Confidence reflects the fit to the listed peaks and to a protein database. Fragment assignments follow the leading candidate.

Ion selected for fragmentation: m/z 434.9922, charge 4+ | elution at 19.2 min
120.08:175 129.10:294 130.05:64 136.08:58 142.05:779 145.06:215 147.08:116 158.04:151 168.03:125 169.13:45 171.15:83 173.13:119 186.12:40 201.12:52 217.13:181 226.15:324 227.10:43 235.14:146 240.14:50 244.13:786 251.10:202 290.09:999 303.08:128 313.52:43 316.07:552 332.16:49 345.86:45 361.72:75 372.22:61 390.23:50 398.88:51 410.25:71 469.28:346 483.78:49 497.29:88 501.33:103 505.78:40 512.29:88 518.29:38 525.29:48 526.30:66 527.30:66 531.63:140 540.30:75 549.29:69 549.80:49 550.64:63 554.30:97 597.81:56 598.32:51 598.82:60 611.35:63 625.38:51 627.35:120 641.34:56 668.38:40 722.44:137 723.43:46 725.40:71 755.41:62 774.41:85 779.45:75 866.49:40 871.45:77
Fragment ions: imm(F) (120.08), y(1)-NH3 (130.05), b(2) (145.06), y(1) (147.08), y(2)-NH3 (227.10), y(4)²⁺ (235.14), b(5)-H2O²⁺ (240.14), y(2) (244.13), int. PFS (332.16), y(3) (372.22), int. GPVR (410.25), y(4) (469.28), b(5) (497.29), y(15)³⁺ (531.63), y(5) (540.30), y(16)³⁺ (550.64), y(6) (627.35), b(7) (641.34), y(7) (774.41), b(9) (866.49), y(8) (871.45)
Proposed peptides:
  SGPVRSGPKPFSAPKPQ: firm
Calculated mass: 1735.9370 Da; Protein: Adenylyl cyclase-associated protein 1 (CAP1, Q01518); Location: 290-306; Taxon: Homo sapiens; Precursor neutral mass: 1735.940 Da; Stretches of unproven order: P3-R5, S6-G7, P8-K9

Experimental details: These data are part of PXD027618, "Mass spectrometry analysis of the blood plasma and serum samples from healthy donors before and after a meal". The sample was obtained from Homo sapiens. The sample: material: blood serum; clinical group: healthy; extract: endogenous peptides (below 10 kDa ultrafiltrate, C18 desalted). Proteolytic digestion was not part of the sample preparation. Spectra from Q Exactive HF.